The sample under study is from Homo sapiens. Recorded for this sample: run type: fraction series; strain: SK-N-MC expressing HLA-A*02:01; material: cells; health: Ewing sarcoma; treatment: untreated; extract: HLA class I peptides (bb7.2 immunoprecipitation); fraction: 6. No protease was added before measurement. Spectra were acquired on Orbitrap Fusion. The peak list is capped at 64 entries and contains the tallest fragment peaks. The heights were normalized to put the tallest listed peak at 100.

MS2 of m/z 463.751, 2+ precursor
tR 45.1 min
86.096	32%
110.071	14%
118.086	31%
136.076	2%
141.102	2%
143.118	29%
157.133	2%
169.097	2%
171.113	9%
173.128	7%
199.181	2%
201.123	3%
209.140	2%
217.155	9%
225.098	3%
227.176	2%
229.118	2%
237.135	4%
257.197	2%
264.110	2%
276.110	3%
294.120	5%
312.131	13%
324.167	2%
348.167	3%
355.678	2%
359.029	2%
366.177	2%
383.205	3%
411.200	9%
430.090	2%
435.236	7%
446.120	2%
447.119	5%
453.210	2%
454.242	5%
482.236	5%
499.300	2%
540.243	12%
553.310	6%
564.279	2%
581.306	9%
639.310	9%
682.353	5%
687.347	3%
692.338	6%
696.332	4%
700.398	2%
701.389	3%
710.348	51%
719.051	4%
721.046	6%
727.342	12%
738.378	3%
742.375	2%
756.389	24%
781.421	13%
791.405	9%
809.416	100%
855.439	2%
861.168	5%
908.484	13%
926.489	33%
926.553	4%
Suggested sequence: GLSSHVEVV - 99%
Chemical formula: C40H67N11O14
Share of listed intensity explained: 80%
Backbone bonds with an ion: 6 of 8
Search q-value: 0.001
Protein's organism: Homo sapiens
Observed mass: 925.487 Da
Peak labels:
118.09  y1
217.16  y2
756.39  y7
435.24  y8++
171.11  b2
482.24  b5
581.31  b6
710.35  b7
355.68  b7++
809.42  b8
738.38  y7-H2O
692.34  b7-H2O
791.41  b8-H2O
143.12  a2
454.24  a5
553.31  a6
682.35  a7
781.42  a8
926.49  precursor
173.13  int(LS-CO)
201.12  int(LS)
209.14  int(HV-CO)
225.10  int(SH)
229.12  int(VE)
237.14  int(HV)
294.12  int(SSH-H2O)
312.13  int(SSH)
324.17  int(SHV)
348.17  int(HVE-H2O)
366.18  int(HVE)
411.20  int(SSHV)
453.21  int(SHVE)
86.10  imm(L/I)
110.07  imm(H)